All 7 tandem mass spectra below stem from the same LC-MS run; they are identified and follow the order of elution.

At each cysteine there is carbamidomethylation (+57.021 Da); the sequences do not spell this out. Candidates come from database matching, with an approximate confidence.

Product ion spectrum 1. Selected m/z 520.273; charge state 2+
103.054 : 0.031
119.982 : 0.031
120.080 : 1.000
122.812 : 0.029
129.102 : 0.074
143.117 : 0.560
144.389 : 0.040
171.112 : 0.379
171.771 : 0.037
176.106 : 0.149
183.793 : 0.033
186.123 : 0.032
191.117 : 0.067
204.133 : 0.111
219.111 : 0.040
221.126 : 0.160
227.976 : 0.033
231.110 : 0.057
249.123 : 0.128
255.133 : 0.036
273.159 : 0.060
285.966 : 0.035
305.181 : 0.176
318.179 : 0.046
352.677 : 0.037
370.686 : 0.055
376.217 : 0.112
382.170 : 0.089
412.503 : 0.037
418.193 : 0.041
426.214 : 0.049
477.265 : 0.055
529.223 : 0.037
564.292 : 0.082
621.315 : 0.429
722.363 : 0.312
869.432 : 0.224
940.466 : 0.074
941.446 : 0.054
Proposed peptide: VAFTGSTATGK (confidence 99%)
Explained intensity: 84%
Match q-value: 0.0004
Neutral mass: 1038.531 Da
Order not fixed by the main ion series: G10-K11
Fragment assignments: 204.13 is y2+ +GK, 305.18 is y3+ +T, 376.22 is y4+ +A, 477.27 is y5+ +T, 564.29 is y6+ +S, 621.32 is y7+ +G, 722.36 is y8+ +T, 869.43 is y9+ +F, 940.47 is y10+ +A, 171.11 is b2+ +VA, 318.18 is b3+ +F, 129.10 is y1-H2O+, 186.12 is y2-H2O+, 352.68 is y8-H2O++, 426.21 is y9-H2O++, 143.12 is a2+, 191.12 is internal AF-CO, 219.11 is internal AF, 221.13 is internal FT-CO, 231.11 is internal FT-H2O, 249.12 is internal FT, 120.08 is immonium F

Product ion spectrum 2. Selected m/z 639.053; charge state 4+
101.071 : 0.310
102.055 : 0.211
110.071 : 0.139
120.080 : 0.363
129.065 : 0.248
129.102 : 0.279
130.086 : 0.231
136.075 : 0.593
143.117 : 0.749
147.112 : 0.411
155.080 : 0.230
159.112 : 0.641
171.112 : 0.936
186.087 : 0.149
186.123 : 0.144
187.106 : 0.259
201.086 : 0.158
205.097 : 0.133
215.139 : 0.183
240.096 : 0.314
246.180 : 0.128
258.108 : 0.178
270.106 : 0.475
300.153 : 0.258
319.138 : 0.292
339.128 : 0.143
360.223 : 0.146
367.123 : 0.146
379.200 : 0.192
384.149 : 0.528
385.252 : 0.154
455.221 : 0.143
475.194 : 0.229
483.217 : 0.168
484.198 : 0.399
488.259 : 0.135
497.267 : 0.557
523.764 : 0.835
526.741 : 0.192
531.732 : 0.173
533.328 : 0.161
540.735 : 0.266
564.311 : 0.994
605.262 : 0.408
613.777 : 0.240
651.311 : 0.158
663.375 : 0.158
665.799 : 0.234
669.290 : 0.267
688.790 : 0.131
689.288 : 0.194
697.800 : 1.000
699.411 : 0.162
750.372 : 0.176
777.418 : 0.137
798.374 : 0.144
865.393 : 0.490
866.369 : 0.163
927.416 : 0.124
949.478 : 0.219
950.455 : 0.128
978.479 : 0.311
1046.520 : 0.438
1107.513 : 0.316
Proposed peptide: SVEM(+15.99)HHETLEQGLPGDNVGFNVK (confidence 98%)
Explained intensity: 69%
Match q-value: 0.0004
Neutral mass: 2552.183 Da
Order not fixed by the main ion series: S1-V2, E3-T8, G15-D16, G19-F20
Fragment assignments: 147.11 is y1+ +K, 246.18 is y2+ +V, 360.22 is y3+ +N, 564.31 is y5+ +GF, 663.38 is y6+ +V, 777.42 is y7+ +N, 949.48 is y9+ +GD, 1046.52 is y10+ +P, 523.76 is y10++, 187.11 is b2+ +SV, 484.20 is b8++, 540.74 is b9++ +L, 605.26 is b10++ +E, 669.29 is b11++ +Q, 697.80 is b12++ +G, 129.10 is y1-H2O+, 130.09 is y1-NH3+, 475.19 is b8-H2O++, 531.73 is b9-H2O++, 688.79 is b12-H2O++, 689.29 is b12-NH3++, 159.11 is a2+, 143.12 is internal GL-CO, 155.08 is internal PG, 171.11 is internal GL, 186.09 is internal QG, 205.10 is internal GF, 215.14 is internal TL, 240.10 is internal EQ-H2O, 258.11 is internal EQ, 270.11 is internal PGD, 319.14 is internal GFN, 384.15 is internal PGDN, 483.22 is internal PGDNV, 101.07 is immonium Q, 102.06 is immonium E, 110.07 is immonium H, 120.08 is immonium F

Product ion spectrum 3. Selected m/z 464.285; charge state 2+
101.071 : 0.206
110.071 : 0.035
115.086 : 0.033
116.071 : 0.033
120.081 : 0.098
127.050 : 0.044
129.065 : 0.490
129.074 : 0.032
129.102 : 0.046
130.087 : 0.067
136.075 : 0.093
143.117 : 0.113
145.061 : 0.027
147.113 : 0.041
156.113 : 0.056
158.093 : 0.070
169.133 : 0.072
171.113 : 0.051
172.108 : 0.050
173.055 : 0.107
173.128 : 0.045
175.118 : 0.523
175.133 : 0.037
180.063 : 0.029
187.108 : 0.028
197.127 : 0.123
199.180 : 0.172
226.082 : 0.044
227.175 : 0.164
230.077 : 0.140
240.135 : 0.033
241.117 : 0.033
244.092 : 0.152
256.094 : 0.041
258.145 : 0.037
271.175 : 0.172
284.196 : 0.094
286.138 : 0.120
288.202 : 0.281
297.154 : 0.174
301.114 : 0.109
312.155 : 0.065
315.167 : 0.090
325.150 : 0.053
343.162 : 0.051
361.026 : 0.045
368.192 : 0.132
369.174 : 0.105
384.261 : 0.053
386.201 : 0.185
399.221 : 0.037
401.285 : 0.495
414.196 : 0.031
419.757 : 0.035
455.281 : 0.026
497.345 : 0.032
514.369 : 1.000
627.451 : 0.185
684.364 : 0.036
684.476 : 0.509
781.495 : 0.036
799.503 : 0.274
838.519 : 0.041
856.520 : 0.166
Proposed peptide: AGDGLLLIR (confidence 99%)
Explained intensity: 77%
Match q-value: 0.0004
Neutral mass: 926.555 Da
Order not fixed by the main ion series: none
Fragment assignments: 175.12 is y1+ +R, 288.20 is y2+ +I, 401.29 is y3+ +L, 514.37 is y4+ +L, 627.45 is y5+ +L, 684.48 is y6+ +G, 799.50 is y7+ +D, 856.52 is y8+ +G, 129.07 is b2+ +AG, 244.09 is b3+ +D, 301.11 is b4+ +G, 414.20 is b5+ +L, 158.09 is y1-NH3+, 271.18 is y2-NH3+, 384.26 is y3-NH3+, 497.35 is y4-NH3+, 781.50 is y7-H2O+, 838.52 is y8-H2O+, 419.76 is y8-H2O++, 226.08 is b3-H2O+, 101.07 is a2+, 386.20 is a5+, 455.28 is precursor-H2O++, 143.12 is internal GL-CO, 145.06 is internal GD-CO, 171.11 is internal GL, 173.06 is internal GD, 199.18 is internal LL-CO, 227.18 is internal LL, 230.08 is internal GDG, 284.20 is internal GLL, 286.14 is internal DGL, 343.16 is internal GDGL, 399.22 is internal DGLL

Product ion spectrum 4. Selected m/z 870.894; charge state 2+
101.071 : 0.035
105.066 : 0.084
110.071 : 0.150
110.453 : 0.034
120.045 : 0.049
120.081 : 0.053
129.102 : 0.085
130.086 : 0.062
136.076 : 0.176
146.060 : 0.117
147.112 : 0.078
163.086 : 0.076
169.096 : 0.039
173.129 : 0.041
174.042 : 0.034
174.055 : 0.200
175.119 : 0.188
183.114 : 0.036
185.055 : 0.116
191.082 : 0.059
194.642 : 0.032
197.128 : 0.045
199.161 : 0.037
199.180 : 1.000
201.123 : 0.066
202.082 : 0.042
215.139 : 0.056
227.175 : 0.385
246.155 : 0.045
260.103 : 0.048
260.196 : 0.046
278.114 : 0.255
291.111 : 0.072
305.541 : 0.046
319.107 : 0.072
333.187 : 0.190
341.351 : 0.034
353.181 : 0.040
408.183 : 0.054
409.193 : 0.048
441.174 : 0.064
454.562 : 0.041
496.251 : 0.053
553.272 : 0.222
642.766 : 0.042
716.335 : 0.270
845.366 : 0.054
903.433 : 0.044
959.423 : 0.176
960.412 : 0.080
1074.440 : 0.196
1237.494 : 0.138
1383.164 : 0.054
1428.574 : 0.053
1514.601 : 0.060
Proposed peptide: LFGWYDNEYGYSAR (confidence 90%)
Explained intensity: 27%
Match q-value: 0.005
Neutral mass: 1739.773 Da
Order not fixed by the main ion series: L1-Y5, N7-E8
Fragment assignments: 175.12 is y1+ +R, 246.16 is y2+ +A, 333.19 is y3+ +S, 496.25 is y4+ +Y, 553.27 is y5+ +G, 716.34 is y6+ +Y, 959.42 is y8+ +NE, 1074.44 is y9+ +D, 120.08 is immonium F, 136.08 is immonium Y

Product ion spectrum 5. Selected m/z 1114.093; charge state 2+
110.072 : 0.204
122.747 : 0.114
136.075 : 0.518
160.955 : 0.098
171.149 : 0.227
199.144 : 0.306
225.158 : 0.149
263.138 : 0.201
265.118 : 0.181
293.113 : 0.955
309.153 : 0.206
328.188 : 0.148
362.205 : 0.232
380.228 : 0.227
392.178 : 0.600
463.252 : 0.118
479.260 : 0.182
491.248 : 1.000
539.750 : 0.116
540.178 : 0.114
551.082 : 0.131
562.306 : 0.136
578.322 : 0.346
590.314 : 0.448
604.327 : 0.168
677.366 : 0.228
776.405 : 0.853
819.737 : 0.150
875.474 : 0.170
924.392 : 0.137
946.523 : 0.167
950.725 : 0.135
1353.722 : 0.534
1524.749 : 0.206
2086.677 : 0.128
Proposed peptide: VVYEVIGNPPNVAVPTHFFK (confidence 90%)
Explained intensity: 75%
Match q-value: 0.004
Neutral mass: 2226.171 Da
Order not fixed by the main ion series: I6-N8, P9-V12, P15-K20
Fragment assignments: 776.41 is y6+, 875.47 is y7+ +V, 946.52 is y8+ +A, 1353.72 is y12+, 677.37 is y12++, 199.14 is b2+ +VV, 362.21 is b3+ +Y, 491.25 is b4+ +E, 590.31 is b5+ +V, 171.15 is a2+, 463.25 is a4+, 263.14 is internal VY, 265.12 is internal YE-CO, 293.11 is internal YE, 309.15 is internal NPP, 392.18 is internal VYE, 479.26 is internal PPNVA, 110.07 is immonium H, 136.08 is immonium Y

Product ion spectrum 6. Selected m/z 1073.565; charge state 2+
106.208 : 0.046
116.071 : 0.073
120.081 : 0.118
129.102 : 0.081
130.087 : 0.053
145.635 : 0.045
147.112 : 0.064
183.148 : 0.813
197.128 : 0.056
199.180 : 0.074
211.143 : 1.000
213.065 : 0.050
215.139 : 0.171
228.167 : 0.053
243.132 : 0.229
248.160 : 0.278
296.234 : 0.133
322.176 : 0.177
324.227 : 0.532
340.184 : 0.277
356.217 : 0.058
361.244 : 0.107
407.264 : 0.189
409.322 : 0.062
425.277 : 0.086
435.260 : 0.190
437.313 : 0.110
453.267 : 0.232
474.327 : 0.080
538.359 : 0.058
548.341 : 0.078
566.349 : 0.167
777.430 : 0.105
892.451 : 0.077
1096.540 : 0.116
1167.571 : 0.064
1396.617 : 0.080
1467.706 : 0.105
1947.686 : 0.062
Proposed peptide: ELPIILADNAGFDSSELITK (confidence 99%)
Explained intensity: 84%
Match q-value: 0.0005
Neutral mass: 2145.115 Da
Order not fixed by the main ion series: E1-L2, A7-N9, G11-F12, S14-E16
Fragment assignments: 147.11 is y1+ +K, 248.16 is y2+ +T, 361.24 is y3+ +I, 474.33 is y4+ +L, 777.43 is y7+ +SSE, 892.45 is y8+ +D, 1096.54 is y10+ +GF, 1167.57 is y11+ +A, 1467.71 is y14+ +ADN, 243.13 is b2+ +EL, 340.18 is b3+ +P, 453.27 is b4+ +I, 566.35 is b5+ +I, 129.10 is y1-H2O+, 130.09 is y1-NH3+, 322.18 is b3-H2O+, 435.26 is b4-H2O+, 548.34 is b5-H2O+, 215.14 is a2+, 538.36 is a5+, 183.15 is internal LP-CO, 211.14 is internal LP, 324.23 is internal LPI, 356.22 is internal ELI, 437.31 is internal LPII, 120.08 is immonium F

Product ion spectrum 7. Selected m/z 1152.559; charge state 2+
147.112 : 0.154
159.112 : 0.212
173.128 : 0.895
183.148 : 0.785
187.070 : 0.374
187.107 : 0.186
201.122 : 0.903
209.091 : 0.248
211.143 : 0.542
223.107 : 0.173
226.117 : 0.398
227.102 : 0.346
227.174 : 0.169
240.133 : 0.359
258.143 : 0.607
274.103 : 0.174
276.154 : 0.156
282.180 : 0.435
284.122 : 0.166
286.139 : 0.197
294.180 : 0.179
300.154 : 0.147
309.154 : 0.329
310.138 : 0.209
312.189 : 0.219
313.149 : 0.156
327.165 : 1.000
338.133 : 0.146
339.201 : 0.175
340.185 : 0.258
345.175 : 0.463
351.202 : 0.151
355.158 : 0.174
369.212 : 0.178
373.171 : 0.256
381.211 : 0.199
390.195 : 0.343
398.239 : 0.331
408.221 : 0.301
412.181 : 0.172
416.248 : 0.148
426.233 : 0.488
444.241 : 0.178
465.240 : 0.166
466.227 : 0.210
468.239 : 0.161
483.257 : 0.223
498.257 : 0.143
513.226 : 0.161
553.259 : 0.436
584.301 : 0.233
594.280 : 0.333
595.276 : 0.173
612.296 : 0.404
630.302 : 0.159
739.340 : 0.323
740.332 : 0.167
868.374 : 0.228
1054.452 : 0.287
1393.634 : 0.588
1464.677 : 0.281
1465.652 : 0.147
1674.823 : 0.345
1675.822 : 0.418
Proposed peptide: SLGSVGEPIAPEIWEWYNEK (confidence 99%)
Explained intensity: 70%
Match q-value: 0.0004
Neutral mass: 2303.103 Da
Order not fixed by the main ion series: S1-L2, G6-E7, P8-I9, P11-I13
Fragment assignments: 147.11 is y1+ +K, 276.15 is y2+ +E, 390.20 is y3+ +N, 553.26 is y4+ +Y, 739.34 is y5+ +W, 868.37 is y6+ +E, 1054.45 is y7+ +W, 1393.63 is y10+ +PEI, 1464.68 is y11+ +A, 1674.82 is y13+ +PI, 201.12 is b2+ +SL, 258.14 is b3+ +G, 345.18 is b4+ +S, 444.24 is b5+ +V, 630.30 is b7+ +GE, 373.17 is y3-NH3+, 240.13 is b3-H2O+, 327.17 is b4-H2O+, 426.23 is b5-H2O+, 483.26 is b6-H2O+, 612.30 is b7-H2O+, 173.13 is a2+, 416.25 is a5+, 159.11 is internal SV-CO, 183.15 is internal PI-CO, 187.07 is internal GE, 187.11 is internal SV, 209.09 is internal EP-H2O, 211.14 is internal PI, 227.10 is internal EP, 282.18 is internal PIA, 284.12 is internal GEP, 286.14 is internal VGE, 340.19 is internal EPI, 1675.82 is y13+ iso1

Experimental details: This sample is of Saccharomycopsis capsularis origin. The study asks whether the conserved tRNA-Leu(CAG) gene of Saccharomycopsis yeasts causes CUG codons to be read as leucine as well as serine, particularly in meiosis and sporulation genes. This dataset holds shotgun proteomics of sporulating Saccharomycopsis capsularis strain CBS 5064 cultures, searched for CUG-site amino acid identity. The protein sample was treated with trypsin for digestion. Fragment spectra were generated by HCD and measured on Q Exactive.